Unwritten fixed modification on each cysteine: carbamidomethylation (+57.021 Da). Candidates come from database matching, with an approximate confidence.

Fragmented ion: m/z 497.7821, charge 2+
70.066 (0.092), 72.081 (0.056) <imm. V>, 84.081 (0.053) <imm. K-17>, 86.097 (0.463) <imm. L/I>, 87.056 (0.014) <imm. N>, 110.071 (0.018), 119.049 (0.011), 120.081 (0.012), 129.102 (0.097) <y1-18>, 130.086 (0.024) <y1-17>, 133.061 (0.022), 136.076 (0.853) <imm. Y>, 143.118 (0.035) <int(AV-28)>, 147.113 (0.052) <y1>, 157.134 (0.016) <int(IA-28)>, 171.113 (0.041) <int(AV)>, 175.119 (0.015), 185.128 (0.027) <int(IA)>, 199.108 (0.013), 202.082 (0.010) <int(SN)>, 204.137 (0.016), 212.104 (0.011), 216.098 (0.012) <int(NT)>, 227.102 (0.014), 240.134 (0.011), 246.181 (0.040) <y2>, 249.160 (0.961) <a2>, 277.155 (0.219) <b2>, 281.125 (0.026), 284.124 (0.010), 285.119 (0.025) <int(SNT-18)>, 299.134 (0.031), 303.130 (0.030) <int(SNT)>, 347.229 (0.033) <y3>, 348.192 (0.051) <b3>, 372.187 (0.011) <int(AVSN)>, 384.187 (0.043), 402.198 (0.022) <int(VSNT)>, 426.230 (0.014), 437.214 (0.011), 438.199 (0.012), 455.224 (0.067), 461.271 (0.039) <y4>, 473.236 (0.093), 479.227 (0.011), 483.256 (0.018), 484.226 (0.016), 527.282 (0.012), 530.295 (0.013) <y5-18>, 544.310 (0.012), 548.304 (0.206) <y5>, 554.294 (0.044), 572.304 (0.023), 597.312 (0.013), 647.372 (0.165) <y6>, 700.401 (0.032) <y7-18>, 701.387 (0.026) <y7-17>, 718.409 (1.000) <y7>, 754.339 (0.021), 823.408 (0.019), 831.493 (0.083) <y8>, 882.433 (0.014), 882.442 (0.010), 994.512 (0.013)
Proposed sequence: YIAVSNTVK
Assignment confidence: confident, 99%
PTMs: none; Theoretical neutral mass: 993.5495 Da; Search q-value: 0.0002; Order taken from the database: none

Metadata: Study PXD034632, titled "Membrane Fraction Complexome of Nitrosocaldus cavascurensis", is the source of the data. The sample is from Candidatus Nitrosocaldus cavascurensis. Sample conditions: material: cell membrane fraction; medium: freshwater medium with 1 mM ammonium chloride and 1 mM pyruvate; setting: bioreactor batch culture at 68 °C, pH 7.0; extract: n-dodecyl-beta-D-maltoside solubilized membrane proteins, blue-native PAGE gel bands. The protease here was trypsin. The instrument used was Q Exactive HF. Multiply charged fragments may be listed at their singly charged m/z, since the data were charge-deconvoluted.